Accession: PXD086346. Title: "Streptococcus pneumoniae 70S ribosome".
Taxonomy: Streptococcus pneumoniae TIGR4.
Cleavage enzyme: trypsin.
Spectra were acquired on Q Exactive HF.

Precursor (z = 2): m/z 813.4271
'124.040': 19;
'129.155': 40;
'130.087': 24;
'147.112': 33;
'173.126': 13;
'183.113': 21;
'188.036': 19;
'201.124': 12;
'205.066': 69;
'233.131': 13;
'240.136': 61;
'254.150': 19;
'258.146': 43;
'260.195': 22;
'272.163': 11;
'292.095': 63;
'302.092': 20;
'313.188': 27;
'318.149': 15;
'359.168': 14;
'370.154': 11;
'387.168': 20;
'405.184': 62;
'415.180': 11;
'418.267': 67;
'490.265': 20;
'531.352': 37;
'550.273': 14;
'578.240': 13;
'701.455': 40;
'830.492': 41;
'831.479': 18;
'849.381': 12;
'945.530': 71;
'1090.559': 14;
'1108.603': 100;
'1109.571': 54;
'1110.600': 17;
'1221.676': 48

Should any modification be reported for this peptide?
Yes, it carries oxidation on M4.

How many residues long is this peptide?
15 residues in total.

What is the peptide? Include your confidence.
LSGM(+15.99)IYDEGLLGTLK, 0.99

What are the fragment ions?
130.087 -> y1-NH3+ | 147.112 -> y1+ | 173.126 -> a2+ | 183.113 -> b2-H2O+ | 201.124 -> b2+ | 205.066 -> internal GM(+15.99) | 240.136 -> b3-H2O+ | 254.150 -> internal LGT-H2O | 258.146 -> b3+ | 260.195 -> y2+ | 272.163 -> internal LGT | 292.095 -> internal SGM(+15.99) | 318.149 -> internal GM(+15.99)I | 387.168 -> b4-H2O+ | 405.184 -> b4+ | 418.267 -> y4+ | 531.352 -> y5+ | 701.455 -> y7+ | 830.492 -> y8+ | 945.530 -> y9+ | 1108.603 -> y10+ | 1221.676 -> y11+

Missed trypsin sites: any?
None present.